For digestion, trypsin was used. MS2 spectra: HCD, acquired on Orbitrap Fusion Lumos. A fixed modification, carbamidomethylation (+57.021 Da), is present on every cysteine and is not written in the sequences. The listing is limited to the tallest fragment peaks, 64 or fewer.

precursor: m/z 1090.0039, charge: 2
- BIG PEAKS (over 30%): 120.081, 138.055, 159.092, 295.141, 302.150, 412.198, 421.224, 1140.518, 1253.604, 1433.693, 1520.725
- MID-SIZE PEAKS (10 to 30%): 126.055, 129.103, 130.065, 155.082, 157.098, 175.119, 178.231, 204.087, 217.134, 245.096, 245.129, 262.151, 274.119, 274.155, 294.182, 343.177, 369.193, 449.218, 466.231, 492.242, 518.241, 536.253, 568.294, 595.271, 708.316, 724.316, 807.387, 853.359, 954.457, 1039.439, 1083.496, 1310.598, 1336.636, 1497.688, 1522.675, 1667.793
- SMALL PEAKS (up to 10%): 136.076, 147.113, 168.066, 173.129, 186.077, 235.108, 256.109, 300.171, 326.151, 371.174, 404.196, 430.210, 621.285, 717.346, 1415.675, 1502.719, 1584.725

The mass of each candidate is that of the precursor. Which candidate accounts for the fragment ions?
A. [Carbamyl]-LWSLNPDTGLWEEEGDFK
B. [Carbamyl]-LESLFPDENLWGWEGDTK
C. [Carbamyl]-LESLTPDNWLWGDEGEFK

Option: A; peptide: [Carbamyl]-LWSLNPDTGLWEEEGDFK.

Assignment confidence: fairly confident
Fragment ions: 120.081 [immonium F], 129.103 [a1], 147.113 [y1], 157.098 [b1], 159.092 [immonium W], 294.182 [y2], 343.177 [b2], 412.198 [b3-H2O], 430.210 [b3], 466.231 [y4], 595.271 [y5], 724.316 [y6], 853.359 [y7], 1039.439 [y8], 1310.598 [y11], 1522.675 [y13], 1584.725 [b13]